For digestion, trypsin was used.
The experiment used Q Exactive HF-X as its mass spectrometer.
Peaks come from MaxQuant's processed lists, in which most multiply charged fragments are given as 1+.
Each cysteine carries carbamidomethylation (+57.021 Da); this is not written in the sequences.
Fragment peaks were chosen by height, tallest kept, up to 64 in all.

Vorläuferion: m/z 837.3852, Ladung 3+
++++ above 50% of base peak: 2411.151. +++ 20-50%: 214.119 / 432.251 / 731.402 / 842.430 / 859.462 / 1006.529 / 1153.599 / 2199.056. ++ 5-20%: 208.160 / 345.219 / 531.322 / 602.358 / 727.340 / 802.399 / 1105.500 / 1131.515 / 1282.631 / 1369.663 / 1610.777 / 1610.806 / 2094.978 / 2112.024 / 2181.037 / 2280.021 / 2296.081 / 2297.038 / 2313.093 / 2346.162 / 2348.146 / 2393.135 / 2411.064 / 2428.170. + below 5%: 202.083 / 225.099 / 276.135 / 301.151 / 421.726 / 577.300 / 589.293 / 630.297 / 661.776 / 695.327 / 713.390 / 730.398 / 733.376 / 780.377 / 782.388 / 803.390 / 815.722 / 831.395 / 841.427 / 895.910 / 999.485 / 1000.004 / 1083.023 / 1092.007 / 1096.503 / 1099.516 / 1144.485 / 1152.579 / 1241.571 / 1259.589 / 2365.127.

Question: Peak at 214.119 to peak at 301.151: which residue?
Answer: The gap comes to 87.032. The residue that fits is serine (S), residue mass 87.032.

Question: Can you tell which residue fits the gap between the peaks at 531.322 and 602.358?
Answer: Peak-to-peak difference 71.036; matches alanine (A), residue mass 71.037.

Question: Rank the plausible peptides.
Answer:
1. VNSNGK(+4)ES(ph)PGSSEFFQEAVSHGK(+4)	0.95

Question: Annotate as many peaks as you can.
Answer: internal-NS at 202.08 | y2 at 208.16 | b2 at 214.12 | internal-SH at 225.10 | internal-FQ at 276.14 | b3 at 301.15 | y3 at 345.22 | y8-NH3^2+ at 421.73 | y4 at 432.25 | y5 at 531.32 | y10^2+ at 577.30 | y6 at 602.36 | b13-H3PO4^2+ at 630.30 | y7-H2O at 713.39 | y7 at 731.40 | b7 at 733.38 | b8-H3PO4 at 802.40 | p-H2O^3+ at 831.40 | y8-NH3 at 842.43 | y8 at 859.46 | y19-H3PO4^2+ at 999.49 | y9 at 1006.53 | y20-H2O^2+ at 1096.50 | y20^2+ at 1105.50 | b22-H3PO4^2+ at 1131.52 | y10 at 1153.60 | b13-H3PO4 at 1259.59 | y11 at 1282.63 | y12 at 1369.66 | y15 at 1610.78 | y20-H3PO4 at 2112.02 | y21-H3PO4 at 2199.06 | y21-NH3 at 2280.02 | y21 at 2297.04 | y22-H3PO4 at 2313.09 | y22 at 2411.06

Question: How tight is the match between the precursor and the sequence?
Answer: Taking 837.3860 as the calculated m/z, the error equals -1.0 ppm.

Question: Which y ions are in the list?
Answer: y2, y3, y4, y5, y6, y7, y8, y9, y10, y11, y12, y15, y20, y21 and y22.

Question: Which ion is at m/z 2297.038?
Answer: The ion y21 gives the peak at m/z 2297.038; it corresponds to the last 21 residues (SNGKESPGSSEFFQEAVSHGK), charge 1+.